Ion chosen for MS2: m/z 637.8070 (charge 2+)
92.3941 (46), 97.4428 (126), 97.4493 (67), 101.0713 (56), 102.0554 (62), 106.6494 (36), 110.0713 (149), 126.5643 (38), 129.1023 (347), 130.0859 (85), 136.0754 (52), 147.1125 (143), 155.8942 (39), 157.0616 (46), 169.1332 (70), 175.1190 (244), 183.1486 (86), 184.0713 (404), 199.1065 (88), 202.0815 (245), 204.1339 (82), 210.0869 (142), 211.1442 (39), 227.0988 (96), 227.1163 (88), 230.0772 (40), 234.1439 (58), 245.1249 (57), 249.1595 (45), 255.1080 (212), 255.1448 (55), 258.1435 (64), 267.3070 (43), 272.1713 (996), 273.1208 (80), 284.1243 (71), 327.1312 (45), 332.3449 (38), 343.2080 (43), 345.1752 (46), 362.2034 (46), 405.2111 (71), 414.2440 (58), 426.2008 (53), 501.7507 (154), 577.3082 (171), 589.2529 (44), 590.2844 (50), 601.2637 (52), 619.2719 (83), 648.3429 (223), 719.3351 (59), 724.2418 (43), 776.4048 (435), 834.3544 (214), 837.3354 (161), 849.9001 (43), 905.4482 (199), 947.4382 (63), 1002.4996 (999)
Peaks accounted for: 102.0554 = imm. E; 136.0754 = imm. Y; 175.1190 = y1; 184.0713 = b3-18; 202.0815 = b3; 245.1249 = a4; 255.1080 = b4-18; 255.1448 = y2-17; 272.1713 = y2; 273.1208 = b4; 284.1243 = int PEG; 343.2080 = y3; 414.2440 = y4; 426.2008 = int PEGAA; 501.7507 = y10^2; 577.3082 = y5; 648.3429 = y6; 776.4048 = y8; 905.4482 = y9; 1002.4996 = y10
Candidate sequences:
#1 GGSAPEGAAYAAPR (prob. 0.99)
PTMs: none | Theoretical neutral mass: 1273.6051 Da | Explained intensity: 60% | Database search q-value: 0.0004 | Species: Mus musculus | Residues whose order the peaks leave open: G1-S3, G7-A8

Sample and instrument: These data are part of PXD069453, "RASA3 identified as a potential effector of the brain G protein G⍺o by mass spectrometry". The sample was prepared from Mus musculus. Conditions of this sample: material: whole brain lysate immunoprecipitate; treatment: anti-Gαo IP, GDP; dose: 100 µM nucleotide; extract: gel plug in-gel tryptic digest. The digest was prepared with trypsin. Fragmentation: HCD; instrument: Q Exactive Plus.